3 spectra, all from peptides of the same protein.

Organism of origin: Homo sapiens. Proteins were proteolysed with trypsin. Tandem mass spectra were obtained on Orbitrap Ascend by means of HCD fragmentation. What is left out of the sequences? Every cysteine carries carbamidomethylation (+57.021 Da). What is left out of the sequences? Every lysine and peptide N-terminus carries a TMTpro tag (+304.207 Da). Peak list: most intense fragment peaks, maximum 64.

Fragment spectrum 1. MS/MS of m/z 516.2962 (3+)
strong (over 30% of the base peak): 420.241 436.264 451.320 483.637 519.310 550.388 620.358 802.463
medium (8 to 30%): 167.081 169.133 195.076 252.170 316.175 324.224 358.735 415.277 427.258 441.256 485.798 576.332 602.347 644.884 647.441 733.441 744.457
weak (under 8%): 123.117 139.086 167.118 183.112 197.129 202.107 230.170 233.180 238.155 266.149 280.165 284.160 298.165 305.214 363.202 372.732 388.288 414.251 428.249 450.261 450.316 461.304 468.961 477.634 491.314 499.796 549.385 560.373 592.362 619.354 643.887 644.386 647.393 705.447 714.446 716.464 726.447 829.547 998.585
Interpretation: DVTLS(ph)PVK - 0.99
Annotation: 169.133 int(PV-CO), 197.129 int(PV), 305.214 intact tag, 324.224 y3(2+), 358.735 y4-H3PO4(2+), 415.277 y5-H3PO4(2+), 420.241 b1, 451.320 y1, 483.637 p-H3PO4(3+), 491.314 a2, 519.310 b2, 550.388 y2, 592.362 a3, 602.347 b3-H2O, 620.358 b3, 647.441 y3, 705.447 a4, 716.464 y4-H3PO4, 733.441 b4, 802.463 b5-H3PO4, 829.547 y5-H3PO4, 998.585 b7-H3PO4

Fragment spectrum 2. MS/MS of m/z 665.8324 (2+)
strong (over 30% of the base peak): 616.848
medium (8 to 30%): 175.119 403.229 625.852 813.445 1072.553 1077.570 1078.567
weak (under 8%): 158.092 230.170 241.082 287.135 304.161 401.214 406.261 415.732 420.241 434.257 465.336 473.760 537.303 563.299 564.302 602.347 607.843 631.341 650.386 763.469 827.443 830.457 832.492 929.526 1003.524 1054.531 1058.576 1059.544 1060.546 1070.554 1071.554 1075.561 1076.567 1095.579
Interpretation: DIS(ph)IDVER - 0.99
Annotation: 158.092 y1-NH3, 175.119 y1, 287.135 y2-NH3, 304.161 y2, 403.229 y3, 420.241 b1, 602.347 b3-H3PO4, 616.848 p-H3PO4(2+), 631.341 y5, 813.445 y7-H3PO4, 830.457 b5-H3PO4, 929.526 b6-H3PO4, 1058.576 b7-H3PO4

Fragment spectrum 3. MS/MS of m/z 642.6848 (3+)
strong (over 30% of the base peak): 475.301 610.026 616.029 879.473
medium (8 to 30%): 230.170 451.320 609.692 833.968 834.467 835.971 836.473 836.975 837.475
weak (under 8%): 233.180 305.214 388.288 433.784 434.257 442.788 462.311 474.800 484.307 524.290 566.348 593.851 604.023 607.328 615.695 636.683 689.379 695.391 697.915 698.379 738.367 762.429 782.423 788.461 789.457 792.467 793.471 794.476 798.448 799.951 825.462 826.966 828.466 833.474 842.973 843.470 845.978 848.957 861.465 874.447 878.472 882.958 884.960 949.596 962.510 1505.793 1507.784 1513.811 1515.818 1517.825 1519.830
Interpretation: EKT(ph)PSEDK - 0.99
Annotation: 305.214 intact tag, 433.784 b2(2+), 434.257 b1, 451.320 y1, 475.301 b3-H3PO4(2+), 524.290 b3(2+), 566.348 y2, 607.328 b5-H2O(2+), 610.026 p-H3PO4(3+), 636.683 p-H2O(3+), 689.379 b7-H3PO4(2+), 695.391 y3, 697.915 y7-H3PO4(2+), 738.367 b7(2+), 782.423 y4, 861.465 y5-H2O, 879.473 y5, 949.596 b3-H3PO4, 962.510 y6-H3PO4

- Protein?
  Biorientation of chromosomes in cell division protein 1-like 1 (BOD1L1, Q8NFC6).